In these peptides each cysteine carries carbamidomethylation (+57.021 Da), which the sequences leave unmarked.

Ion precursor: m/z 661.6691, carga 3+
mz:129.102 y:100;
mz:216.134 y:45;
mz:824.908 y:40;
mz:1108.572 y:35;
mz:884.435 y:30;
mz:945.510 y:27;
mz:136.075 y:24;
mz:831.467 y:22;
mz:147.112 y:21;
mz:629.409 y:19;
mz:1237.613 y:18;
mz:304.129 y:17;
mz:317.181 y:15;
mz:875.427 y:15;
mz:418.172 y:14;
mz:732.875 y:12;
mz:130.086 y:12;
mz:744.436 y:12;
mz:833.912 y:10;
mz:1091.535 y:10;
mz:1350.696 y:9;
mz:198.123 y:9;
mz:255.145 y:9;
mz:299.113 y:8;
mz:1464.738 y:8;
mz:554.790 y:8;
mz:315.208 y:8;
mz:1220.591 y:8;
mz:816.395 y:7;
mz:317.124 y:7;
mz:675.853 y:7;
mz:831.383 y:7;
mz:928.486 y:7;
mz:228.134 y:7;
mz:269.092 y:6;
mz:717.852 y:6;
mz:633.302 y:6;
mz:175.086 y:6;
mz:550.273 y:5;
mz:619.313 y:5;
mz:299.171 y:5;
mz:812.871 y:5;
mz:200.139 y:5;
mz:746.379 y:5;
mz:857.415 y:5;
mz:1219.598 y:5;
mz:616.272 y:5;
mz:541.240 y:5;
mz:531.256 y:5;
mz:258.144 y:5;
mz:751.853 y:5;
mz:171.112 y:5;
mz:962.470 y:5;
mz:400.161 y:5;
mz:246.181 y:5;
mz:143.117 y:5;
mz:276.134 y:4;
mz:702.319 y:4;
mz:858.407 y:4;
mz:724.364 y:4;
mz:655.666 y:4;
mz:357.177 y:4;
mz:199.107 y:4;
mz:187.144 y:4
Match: SKTW[+15.9949]NLEYNSDNRLVK (90%)
Calculated monoisotopic mass: 1981.9858 Da
Backbone bonds with an ion: 13 of 15
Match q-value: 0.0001
Order not fixed by the main ion series: S1-K2, N12-R13
Interpreted peaks: 147.112 = y1; 246.181 = y2; 629.409 = y5; 315.208 = y5²⁺; 744.436 = y6; 831.467 = y7; 945.510 = y8; 1108.572 = y9; 554.790 = y9²⁺; 1237.613 = y10; 619.313 = y10²⁺; 1350.696 = y11; 675.853 = y11²⁺; 1464.738 = y12; 732.875 = y12²⁺; 833.912 = y13²⁺; 884.435 = y14²⁺; 216.134 = b2; 317.181 = b3; 633.302 = b5; 746.379 = b6; 875.427 = b7; 812.871 = b13²⁺; 129.102 = y1-H2O; 130.086 = y1-NH3; 928.486 = y8-NH3; 1219.598 = y10-H2O; 1220.591 = y10-NH3; 724.364 = y12-NH3²⁺; 824.908 = y13-H2O²⁺; 198.123 = b2-H2O; 199.107 = b2-NH3; 299.171 = b3-H2O; 616.272 = b5-NH3; 857.415 = b7-H2O; 655.666 = precursor-H2O³⁺; 200.139 = int(NL-CO); 228.134 = int(NL); 276.134 = int(TW[+15.9949]-CO); 304.129 = int(TW[+15.9949]); 317.124 = int(W[+15.9949]N); 357.177 = int(NLE); 400.161 = int(TW[+15.9949]N-H2O); 418.172 = int(TW[+15.9949]N); 531.256 = int(TW[+15.9949]NL); 136.075 = Imm-Y

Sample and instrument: The origin of the sample is Prevotella intermedia ATCC 25611 = DSM 20706. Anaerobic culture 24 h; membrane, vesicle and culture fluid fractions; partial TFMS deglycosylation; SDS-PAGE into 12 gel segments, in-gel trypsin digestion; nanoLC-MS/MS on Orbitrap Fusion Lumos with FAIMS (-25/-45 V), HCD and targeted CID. Conditions of this sample: strain: ATCC 25611; medium: brain-heart infusion and tryptic soy broth with hemin, vitamin K and cysteine; time: 24 h growth. enzyme=trypsin. Instrument | Orbitrap Fusion Lumos.